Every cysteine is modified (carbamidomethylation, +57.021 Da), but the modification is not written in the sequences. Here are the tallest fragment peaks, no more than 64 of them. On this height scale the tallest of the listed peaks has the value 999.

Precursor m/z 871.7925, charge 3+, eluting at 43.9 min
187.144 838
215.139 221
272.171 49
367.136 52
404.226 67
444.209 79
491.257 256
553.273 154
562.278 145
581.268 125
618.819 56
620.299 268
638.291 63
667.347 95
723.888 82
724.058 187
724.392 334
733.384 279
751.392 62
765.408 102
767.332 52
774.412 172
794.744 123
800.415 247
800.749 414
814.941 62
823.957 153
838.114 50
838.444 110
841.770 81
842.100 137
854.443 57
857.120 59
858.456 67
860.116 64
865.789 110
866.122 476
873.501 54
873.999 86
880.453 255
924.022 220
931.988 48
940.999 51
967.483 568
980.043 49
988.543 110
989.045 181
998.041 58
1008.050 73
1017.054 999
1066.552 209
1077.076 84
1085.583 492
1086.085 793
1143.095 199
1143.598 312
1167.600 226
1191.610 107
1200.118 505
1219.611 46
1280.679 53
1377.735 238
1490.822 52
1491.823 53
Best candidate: TINDHGETVRLPLTVSFLESGTAR (99%)
Calculated monoisotopic mass: 2612.3558 Da
Precursor error: -0.1 ppm
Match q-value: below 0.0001
Precursor neutral mass: 2612.356 Da
Residues whose order the peaks leave open: V9-R10, G21-R24
Interpreted peaks:
187.14 → a2
215.14 → b2
367.14 → internal-NDH
404.23 → y4
444.21 → b4
491.26 → y5
553.27 → b10-H2O++
562.28 → b10++
581.27 → b5
618.82 → b11++
620.30 → y6
638.29 → b6
667.35 → b12++
723.89 → b13++
733.38 → y7
765.41 → b14-H2O++
767.33 → b7
774.41 → b14++
800.42 → y22+++
800.75 → y22+++ iso1
814.94 → b15-H2O++
838.11 → y23+++
838.44 → y23+++ iso1
858.46 → b16-H2O++
865.79 → p-H2O+++
866.12 → p-NH3+++
873.50 → y16++
874.00 → y16++ iso1
880.45 → y8
924.02 → y17++
931.99 → b17-H2O++
941.00 → b17++
967.48 → y9
988.54 → y18++
989.05 → y18++ iso1
1008.05 → y19-H2O++
1017.05 → y19++
1066.55 → y10
1077.08 → y20-NH3++
1085.58 → y20++
1086.09 → y20++ iso1
1143.10 → y21++
1143.60 → y21++ iso1
1167.60 → y11
1191.61 → y22-NH3++
1200.12 → y22++
1219.61 → b11-NH3
1280.68 → y12
1377.74 → y13
1490.82 → y14
1491.82 → y14 iso1

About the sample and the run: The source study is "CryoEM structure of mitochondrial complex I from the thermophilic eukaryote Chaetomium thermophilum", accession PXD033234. Organism(s): Thermochaetoides thermophila. Recorded for this sample: material: purified mitochondrial complex I. The protease used was trypsin. Instrument: Orbitrap Fusion Lumos; fragmentation: HCD.